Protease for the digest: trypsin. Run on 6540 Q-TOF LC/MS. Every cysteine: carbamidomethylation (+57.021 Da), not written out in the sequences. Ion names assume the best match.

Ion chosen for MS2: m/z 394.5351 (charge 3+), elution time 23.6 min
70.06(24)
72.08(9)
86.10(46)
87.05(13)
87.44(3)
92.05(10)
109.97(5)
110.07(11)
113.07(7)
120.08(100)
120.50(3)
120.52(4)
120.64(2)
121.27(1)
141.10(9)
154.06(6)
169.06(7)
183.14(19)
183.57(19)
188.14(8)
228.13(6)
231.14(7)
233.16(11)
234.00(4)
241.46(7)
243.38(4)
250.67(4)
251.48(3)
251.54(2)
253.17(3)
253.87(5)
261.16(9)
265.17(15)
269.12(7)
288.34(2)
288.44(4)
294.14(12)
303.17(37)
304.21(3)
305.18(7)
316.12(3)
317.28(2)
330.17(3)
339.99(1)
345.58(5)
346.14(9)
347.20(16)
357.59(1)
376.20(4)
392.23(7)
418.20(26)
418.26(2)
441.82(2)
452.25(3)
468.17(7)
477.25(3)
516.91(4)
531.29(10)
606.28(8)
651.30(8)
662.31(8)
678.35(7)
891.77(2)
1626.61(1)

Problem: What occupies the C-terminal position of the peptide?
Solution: Arginine (R)

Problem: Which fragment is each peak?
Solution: y2 = 303.17, y3 = 418.20, y4 = 531.29, y5 = 678.35, b3 = 228.13, b6 = 651.30, a2 = 87.05, internal LF = 261.16, L/I immonium = 86.10, F immonium = 120.08

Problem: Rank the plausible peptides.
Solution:
1. GGLFEFLDQR: 95%

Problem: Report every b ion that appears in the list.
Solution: b3 and b6.